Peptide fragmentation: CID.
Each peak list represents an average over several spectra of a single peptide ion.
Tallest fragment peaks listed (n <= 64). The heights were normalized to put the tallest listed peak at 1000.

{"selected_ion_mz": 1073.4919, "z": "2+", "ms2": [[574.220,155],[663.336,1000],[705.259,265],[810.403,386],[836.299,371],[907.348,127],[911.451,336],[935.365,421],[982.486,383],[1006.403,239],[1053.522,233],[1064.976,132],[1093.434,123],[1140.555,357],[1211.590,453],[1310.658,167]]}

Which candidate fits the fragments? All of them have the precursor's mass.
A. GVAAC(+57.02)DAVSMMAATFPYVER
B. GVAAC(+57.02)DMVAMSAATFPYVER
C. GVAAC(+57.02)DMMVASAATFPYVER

Candidate C: GVAAC(+57.02)DMMVASAATFPYVER. A count of matched b and y ions gives 7 for A, 10 for B and 14 for C.

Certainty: 99%
Peak assignments:
y5+: 663.336
y6+: 810.403
y7+: 911.451
y8+: 982.486
y9+: 1053.522
y10+: 1140.555
y11+: 1211.590
y12+: 1310.658
b6+: 574.220
b7+: 705.259
b8+: 836.299
b9+: 935.365
b10+: 1006.403
b11+: 1093.434